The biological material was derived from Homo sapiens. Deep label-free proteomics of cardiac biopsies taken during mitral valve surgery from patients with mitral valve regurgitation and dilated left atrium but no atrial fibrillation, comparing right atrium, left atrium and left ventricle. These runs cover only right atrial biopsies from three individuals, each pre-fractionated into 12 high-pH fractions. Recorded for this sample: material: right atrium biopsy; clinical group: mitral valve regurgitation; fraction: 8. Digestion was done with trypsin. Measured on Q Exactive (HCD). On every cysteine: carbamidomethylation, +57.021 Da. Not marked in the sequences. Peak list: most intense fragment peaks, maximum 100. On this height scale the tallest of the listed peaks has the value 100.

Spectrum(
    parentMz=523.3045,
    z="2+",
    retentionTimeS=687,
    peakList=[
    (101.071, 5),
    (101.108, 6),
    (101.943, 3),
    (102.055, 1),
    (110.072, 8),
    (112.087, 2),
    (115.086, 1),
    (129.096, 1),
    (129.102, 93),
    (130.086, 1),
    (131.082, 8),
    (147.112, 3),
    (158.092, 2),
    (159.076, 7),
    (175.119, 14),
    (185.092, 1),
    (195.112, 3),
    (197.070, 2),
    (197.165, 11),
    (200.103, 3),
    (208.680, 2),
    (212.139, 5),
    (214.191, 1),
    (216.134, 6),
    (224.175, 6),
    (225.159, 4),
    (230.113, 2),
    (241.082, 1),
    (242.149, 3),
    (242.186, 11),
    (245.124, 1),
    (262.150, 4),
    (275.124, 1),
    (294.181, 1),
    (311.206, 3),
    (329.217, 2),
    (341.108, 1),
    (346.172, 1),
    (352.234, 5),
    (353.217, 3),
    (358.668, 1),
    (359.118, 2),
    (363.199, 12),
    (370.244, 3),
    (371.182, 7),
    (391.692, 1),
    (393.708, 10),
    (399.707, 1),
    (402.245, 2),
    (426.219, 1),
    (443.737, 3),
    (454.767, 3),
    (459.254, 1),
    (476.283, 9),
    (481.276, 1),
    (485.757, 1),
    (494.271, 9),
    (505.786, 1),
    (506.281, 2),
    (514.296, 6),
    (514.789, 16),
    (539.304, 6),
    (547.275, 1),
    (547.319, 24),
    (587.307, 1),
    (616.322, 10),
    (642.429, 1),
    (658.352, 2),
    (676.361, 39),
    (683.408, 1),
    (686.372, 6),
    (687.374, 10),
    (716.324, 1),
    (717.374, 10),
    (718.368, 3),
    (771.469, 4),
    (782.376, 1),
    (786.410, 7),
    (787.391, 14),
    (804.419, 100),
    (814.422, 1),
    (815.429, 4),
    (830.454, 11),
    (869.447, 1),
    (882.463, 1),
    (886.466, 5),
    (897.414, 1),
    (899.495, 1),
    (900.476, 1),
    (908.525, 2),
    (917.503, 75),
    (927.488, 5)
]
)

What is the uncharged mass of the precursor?
Neutral mass = 2 × (m/z − 1.00728) = 1044.594 Da.

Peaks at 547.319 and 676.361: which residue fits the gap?
The match is glutamate (E): gap 129.042, residue mass 129.043.

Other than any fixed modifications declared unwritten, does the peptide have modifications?
No, none to report.

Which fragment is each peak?
175.119 = y1, 262.150 = y2, 363.199 = y3, 476.283 = y4, 547.319 = y5, 676.361 = y6, 804.419 = y7, 917.503 = y8, 459.254 = y8²⁺, 242.186 = b2, 370.244 = b3, 683.408 = b6, 158.092 = y1-NH3, 245.124 = y2-NH3, 346.172 = y3-NH3, 658.352 = y6-H2O, 786.410 = y7-H2O, 787.391 = y7-NH3, 393.708 = y7-H2O²⁺, 899.495 = y8-H2O, 900.476 = y8-NH3, 224.175 = b2-H2O, 225.159 = b2-NH3, 352.234 = b3-H2O, 353.217 = b3-NH3, 481.276 = b4-H2O, 101.108 = a1, 214.191 = a2, 514.296 = p-H2O²⁺, 514.789 = p-NH3²⁺, 242.149 = int(LQ), 101.071 = imm. Q, 102.055 = imm. E, 112.087 = imm. R-NH3

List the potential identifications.
KLQEALTSR - near certain

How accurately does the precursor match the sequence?
Calc. m/z 523.3037, error +1.6 ppm.